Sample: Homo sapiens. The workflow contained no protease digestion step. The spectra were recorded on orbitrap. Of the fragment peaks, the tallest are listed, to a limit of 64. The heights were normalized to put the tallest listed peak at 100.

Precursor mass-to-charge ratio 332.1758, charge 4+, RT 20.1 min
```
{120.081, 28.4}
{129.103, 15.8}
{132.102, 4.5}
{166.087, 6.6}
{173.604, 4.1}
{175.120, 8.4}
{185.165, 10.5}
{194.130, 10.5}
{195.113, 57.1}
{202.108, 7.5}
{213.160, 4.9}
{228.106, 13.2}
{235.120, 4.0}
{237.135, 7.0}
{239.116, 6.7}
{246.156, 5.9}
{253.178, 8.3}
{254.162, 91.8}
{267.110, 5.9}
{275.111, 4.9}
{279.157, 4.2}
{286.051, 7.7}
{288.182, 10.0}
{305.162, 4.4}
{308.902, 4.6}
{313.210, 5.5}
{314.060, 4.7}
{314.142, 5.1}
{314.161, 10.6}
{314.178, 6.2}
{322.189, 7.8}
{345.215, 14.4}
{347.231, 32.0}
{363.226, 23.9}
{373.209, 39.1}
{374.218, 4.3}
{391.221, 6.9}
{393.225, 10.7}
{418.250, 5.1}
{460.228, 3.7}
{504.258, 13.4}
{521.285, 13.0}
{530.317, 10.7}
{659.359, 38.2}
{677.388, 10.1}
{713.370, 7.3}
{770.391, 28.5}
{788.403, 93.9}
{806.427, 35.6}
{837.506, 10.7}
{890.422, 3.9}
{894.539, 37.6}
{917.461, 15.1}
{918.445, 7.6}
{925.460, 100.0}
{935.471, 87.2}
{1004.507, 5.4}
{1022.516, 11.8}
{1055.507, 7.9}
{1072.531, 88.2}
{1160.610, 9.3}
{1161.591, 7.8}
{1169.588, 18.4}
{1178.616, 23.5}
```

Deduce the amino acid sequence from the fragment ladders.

Neutral mass 1324.674 Da (precursor m/z 332.1758, 4+).

In the y series, reading runs from the C-terminus and begins at water plus a proton (19.018):
y1 166.087: +147.069 = F
y2 322.189: +156.102 = R
y3 393.225: +71.036 = A
y4 521.285: +128.060 = Q
y5 677.388: +156.103 = R
y6 806.427: +129.039 = E
y7 935.471: +129.044 = E
y8 1072.531: +137.060 = H
y9 1169.588: +97.057 = P
Difference between MH+ and the last y ion: 156.09 = R

From the N-terminus, the b series, with one proton (1.007) as its origin:
b2 254.162: +253.155 = a gap, perhaps P + R
b3 391.221: +137.059 = H
b ion 1004.507: +613.286 = residues left unassigned
b ion 1160.610: +156.103 = R
MH+ - H2O - last b ion: 147.06 = F

Assigned peptide RPHEERQARF, theoretical mass 1324.675 Da.

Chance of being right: 99%
Explained peaks: 254.162 b2 | 1072.531 y8 | 935.471 y7 | 373.209 b3-H2O | 806.427 y6 | 120.081 immonium F | 363.226 a3 | 1169.588 y9 | 917.461 y7-H2O | 504.258 y4-NH3 | 521.285 y4 | 393.225 y3 | 677.388 y5 | 1160.610 b9 | 1055.507 y8-NH3 | 322.189 y2 | 918.445 y7-NH3 | 237.135 b2-NH3 | 391.221 b3 | 239.116 int. HE-CO | 166.087 y1 | 267.110 int. HE | 1004.507 b8 | 305.162 y2-NH3 | 235.120 int. PH